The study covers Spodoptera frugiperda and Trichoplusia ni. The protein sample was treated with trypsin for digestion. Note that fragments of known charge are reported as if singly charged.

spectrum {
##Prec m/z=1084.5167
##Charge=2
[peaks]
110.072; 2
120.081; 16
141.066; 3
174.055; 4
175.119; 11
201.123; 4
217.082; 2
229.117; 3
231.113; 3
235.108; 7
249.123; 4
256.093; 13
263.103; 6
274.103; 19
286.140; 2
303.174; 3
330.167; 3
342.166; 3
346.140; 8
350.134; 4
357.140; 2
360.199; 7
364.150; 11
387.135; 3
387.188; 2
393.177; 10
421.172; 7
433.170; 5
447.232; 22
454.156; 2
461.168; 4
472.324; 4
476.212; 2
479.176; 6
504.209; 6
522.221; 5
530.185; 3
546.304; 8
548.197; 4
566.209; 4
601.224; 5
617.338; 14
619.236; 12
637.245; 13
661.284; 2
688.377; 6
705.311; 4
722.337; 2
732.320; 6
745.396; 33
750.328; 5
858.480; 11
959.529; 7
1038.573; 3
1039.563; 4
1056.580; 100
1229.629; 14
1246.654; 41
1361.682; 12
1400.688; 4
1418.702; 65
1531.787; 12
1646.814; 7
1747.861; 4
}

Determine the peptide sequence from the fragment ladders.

Taking the precursor at m/z 1084.5167 with its charge of 2+, we get a neutral mass of 2167.019 Da.

The y-ion series, read from the C-terminus, with a start of 19.018 (water plus a proton):
y1 175.119: +156.101 = R
y(n) 303.174: +128.055 = tentatively Q, or A + G, order unknown
y(n) 360.199: +57.025 = G
y(n) 447.232: +87.033 = S
y(n) 546.304: +99.072 = V
y(n) 617.338: +71.034 = A
y(n) 688.377: +71.039 = A
y(n) 745.396: +57.019 = G
y(n) 858.480: +113.084 = L/I
y(n) 959.529: +101.049 = T
y(n) 1056.580: +97.051 = P
y(n) 1246.654: +190.074 = W(+3.99)
y(n) 1361.682: +115.028 = D
y(n) 1418.702: +57.020 = G
y(n) 1531.787: +113.085 = L/I
y(n) 1646.814: +115.027 = D
y(n) 1747.861: +101.047 = T
Step from the last y ion to MH+: 420.17 = a stretch that the mass alone does not identify

b ladder as read from the N-terminus, with a proton (1.007) as the base:
b(n) 274.103: +273.096 = tentatively C(+57.02) + L/I, or S + W, order unknown
b(n) 421.172: +147.069 = F
b(n) 522.221: +101.049 = T
b(n) 637.245: +115.024 = D
b(n) 750.328: +113.083 = L/I

These steps get as far as (273.096 Da)FTDLGDW[+3.9949]PTLGAAVSG(128.055 Da)R, leaving the gaps open. L = Leu or Ile.

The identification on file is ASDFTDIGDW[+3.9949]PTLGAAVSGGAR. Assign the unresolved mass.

ASD weighs 273.096, for the gap of 273.096.
GA weighs 128.059, for the gap of 128.055.
The peptide's calculated mass is 2167.018 Da.

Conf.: good, 90%
Matched peaks:
120.08 imm. F
141.07 b2-H2O
175.12 y1
201.12 int. DI-CO
217.08 int. TD
229.12 int. DI
231.11 int. FT-H2O
235.11 int. DF-CO
249.12 int. FT
256.09 b3-H2O
263.10 int. DF
274.10 b3
286.14 int. DIG
303.17 y3
330.17 int. TDI
346.14 int. DFT-H2O
350.13 int. SDF
360.20 y4
364.15 int. DFT
387.19 int. TDIG
393.18 a4
421.17 b4
447.23 y5
476.21 int. IGDW[+3.9949]
479.18 int. DFTD
504.21 b5-H2O
522.22 b5
546.30 y6
617.34 y7
619.24 b6-H2O
637.25 b6
688.38 y8
722.34 a7
732.32 b7-H2O
745.40 y9
750.33 b7
858.48 y10
959.53 y11
1038.57 y12-H2O
1039.56 y12-NH3
1056.58 y12
1229.63 y13-NH3
1246.65 y13
1361.68 y14
1400.69 y15-H2O
1418.70 y15
1531.79 y16
1646.81 y17
1747.86 y18